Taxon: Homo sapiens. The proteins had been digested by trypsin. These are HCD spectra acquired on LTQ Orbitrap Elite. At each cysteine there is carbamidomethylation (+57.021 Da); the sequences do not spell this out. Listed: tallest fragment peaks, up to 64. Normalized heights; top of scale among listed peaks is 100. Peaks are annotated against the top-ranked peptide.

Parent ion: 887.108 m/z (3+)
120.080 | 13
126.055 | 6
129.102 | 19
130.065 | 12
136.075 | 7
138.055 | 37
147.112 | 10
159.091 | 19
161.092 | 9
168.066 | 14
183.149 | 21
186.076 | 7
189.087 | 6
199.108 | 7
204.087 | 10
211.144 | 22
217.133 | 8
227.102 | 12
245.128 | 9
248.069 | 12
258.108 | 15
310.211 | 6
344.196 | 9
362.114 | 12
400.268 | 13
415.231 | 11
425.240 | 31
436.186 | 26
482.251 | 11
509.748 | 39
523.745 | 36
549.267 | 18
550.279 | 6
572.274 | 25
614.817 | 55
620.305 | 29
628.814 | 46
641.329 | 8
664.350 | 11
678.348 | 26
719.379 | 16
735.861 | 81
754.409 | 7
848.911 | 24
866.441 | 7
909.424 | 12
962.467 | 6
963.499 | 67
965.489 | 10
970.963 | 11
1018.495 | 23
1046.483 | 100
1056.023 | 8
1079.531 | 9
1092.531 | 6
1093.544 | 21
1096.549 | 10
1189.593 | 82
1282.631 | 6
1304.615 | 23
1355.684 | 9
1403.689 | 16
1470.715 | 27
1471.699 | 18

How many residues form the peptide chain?
Peptide length = 23 residues.

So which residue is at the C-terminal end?
Lysine, symbol K.

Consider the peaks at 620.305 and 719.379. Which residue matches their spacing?
That is a gap of 99.074, so it matches valine (V) (residue mass 99.068).

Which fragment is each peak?
120.080 imm. F
129.102 y1-H2O
147.112 y1
161.092 a2
183.149 internal-PL-CO
189.087 b2
199.108 internal-PE-CO
211.144 internal-PL
217.133 internal-PF-CO
227.102 internal-PE
245.128 internal-PF
258.108 b3-H2O
310.211 internal-PLV
344.196 internal-PFV
415.231 internal-PFVA
425.240 internal-PLVD
436.186 y3
482.251 y8++
523.745 b9++
549.267 y4
572.274 b10++
620.305 y5
628.814 b11++
641.329 internal-PEPFVA
678.348 b12++
719.379 y6
735.861 b13++
848.911 b15++
866.441 y7
909.424 b8
962.467 b17-NH3++
963.499 y8
970.963 b17++
1018.495 a9
1046.483 b9
1056.023 b19++
1092.531 y9
1189.593 y10
1304.615 y11
1355.684 b12
1403.689 y12
1470.715 b13

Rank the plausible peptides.
STSVFARCHPLVDPEPFVALCEK
Confidence in the match: firm

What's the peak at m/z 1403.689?
At m/z 1403.689 the ion is y12, which denotes the last 12 residues (VDPEPFVALCEK), charge 1+.

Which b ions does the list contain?
b2, b8, b9, b10, b11, b12, b13, b15, b17 and b19.

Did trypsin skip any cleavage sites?
After R7; 1 in total.

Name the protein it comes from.
von Willebrand factor (VWF, P04275), residues 230 to 252.